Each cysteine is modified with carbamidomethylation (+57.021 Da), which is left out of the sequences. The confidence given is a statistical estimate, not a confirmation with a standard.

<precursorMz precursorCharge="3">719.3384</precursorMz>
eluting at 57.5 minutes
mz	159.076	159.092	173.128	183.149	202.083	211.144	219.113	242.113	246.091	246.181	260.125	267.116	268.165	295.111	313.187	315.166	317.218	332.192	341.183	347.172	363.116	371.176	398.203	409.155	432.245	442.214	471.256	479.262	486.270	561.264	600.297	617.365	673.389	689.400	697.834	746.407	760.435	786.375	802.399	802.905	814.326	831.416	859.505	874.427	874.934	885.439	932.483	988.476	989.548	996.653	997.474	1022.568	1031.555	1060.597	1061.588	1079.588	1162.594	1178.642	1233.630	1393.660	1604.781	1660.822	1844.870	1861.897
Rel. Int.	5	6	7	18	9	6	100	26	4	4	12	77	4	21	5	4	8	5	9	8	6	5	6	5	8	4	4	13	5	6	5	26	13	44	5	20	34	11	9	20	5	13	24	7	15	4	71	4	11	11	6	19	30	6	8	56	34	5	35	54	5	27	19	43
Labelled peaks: 246.18 (y2 +VK), 317.22 (y3 +A), 432.25 (y4 +D), 617.37 (y6 +GK), 746.41 (y7 +E), 932.48 (y8 +W), 1031.56 (y9 +V), 1162.59 (y10 +M), 1233.63 (y11 +A), 1393.66 (y12 +C), 802.40 (y14++ +PI), 1660.82 (y15 +G), 874.43 (y16++ +S), 1861.90 (y17 +N), 295.11 (b2 +YM), 409.16 (b3 +N), 1844.87 (y17-NH3), 267.12 (a2), 183.15 (internal PI-CO), 202.08 (internal NS), 211.14 (internal PI), 242.11 (internal SGP), 246.09 (internal MN), 268.17 (internal GPI), 315.17 (internal EGK), 363.12 (internal CAM), 371.18 (internal PIC), 442.21 (internal PICA), 159.09 (Imm-W), 874.93 (y16++ M+1)
Suggested sequence: YMNSGPICAMVWEGKDAVK [0.99]
Modifications: only the fixed ones; Elemental formula: C94H146N24O28S3; Precursor mass error: +1.5 ppm; Share of listed intensity explained: 55%; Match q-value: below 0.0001; Species: Sordaria macrospora; Observed mass: 2154.993 Da
Another precursor seems to contribute: SATVGYVAPIFQGK, charge 2, m/z 719.39; its peaks: 159.08 (b2), 260.13 (b3), 332.19 (y3), 479.26 (y4), 689.40 (y6), 760.44 (y7), 859.51 (y8), 1022.57 (y9), 1079.59 (y10)

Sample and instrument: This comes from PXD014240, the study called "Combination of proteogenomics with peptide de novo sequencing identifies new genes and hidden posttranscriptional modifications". The sample comes from Sordaria macrospora. Sample conditions: strain: R19027 (wild type); genotype: wild type; genome: PRJNA391581; material: mycelium; time: 7 days; medium: BMM liquid medium; method: trypsin digestion, pH 8. The proteins had been digested by trypsin.